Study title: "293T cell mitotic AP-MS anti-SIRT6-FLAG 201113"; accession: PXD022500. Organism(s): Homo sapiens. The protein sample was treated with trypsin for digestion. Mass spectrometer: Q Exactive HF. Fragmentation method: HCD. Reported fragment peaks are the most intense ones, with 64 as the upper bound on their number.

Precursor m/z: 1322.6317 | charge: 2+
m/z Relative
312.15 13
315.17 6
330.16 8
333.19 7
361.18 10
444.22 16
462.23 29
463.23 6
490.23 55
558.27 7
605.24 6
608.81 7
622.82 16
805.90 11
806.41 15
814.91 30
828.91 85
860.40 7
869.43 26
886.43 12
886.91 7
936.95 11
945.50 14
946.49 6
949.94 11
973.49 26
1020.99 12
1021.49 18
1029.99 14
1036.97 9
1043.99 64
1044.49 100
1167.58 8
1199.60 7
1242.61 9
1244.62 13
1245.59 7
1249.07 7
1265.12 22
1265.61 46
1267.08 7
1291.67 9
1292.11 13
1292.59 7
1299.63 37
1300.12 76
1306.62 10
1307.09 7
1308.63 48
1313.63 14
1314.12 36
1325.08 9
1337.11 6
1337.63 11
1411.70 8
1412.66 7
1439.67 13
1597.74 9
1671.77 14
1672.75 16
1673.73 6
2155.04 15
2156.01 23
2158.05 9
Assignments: y(3) 361.18; y(4) 490.23; y(5) 605.24; y(8) 860.40; y(9) 973.49; y(11) 1244.62; y(11)++ 622.82; y(15)++ 828.91; y(16)++ 886.43; y(18)++ 1043.99; y(22)++ 1265.12; b(3) 330.16; b(5) 558.27; b(14) 1671.77; b(19) 2155.04; y(13)-NH3 1439.67; b(3)-H2O 312.15; precursor-H2O++ 1313.63; precursor-NH3++ 1314.12; y(18)++ isotope 1044.49; y(22)++ isotope 1265.61
Possible peptides:
- DTILDWEDSLPDRDLALADEAS[Formyl]R [85%]
Chemical formula: C112H174N30O44
Precursor mass error: +7.1 ppm
Bonds covered: 11 of 22
Protein: NAD-dependent protein deacylase sirtuin-6 (SIRT6, Q8N6T7)
Species: Homo sapiens
Measured neutral mass: 2643.249 Da